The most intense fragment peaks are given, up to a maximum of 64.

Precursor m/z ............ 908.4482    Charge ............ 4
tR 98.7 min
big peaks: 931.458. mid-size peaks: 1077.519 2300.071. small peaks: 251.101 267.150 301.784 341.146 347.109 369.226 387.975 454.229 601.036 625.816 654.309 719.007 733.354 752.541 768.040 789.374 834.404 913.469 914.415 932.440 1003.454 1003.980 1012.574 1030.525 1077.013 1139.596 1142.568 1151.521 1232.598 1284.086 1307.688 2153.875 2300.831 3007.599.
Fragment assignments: y6 733.354; y7 834.404; y8 931.458; y9 1030.525; b12(2+) 625.816; b21(2+) 1077.013; b22 2300.071; int N(+0.98)AGP 341.146
Hits:
* HTRPGLLSMAN(+0.98)AGPNTNGSQFFVTTVPTSWLDGR 0.35
* HTRPGLLSMANAGPNTN(+0.98)GSQFFVTTVPTSWLDGR 0.15
* another sequence or form 0.50
Positional isomers that this scan does not fully resolve.
Neutral mass: 3629.764 Da

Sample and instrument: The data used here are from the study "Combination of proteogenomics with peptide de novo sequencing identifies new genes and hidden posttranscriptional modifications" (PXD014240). Sampled organism(s): Sordaria macrospora. Sample details: strain: R19027 (wild type); genotype: wild type; genome: PRJNA391581; material: mycelium; time: 7 days; medium: BMM liquid medium; method: trypsin digestion, pH 8. The protease used was trypsin.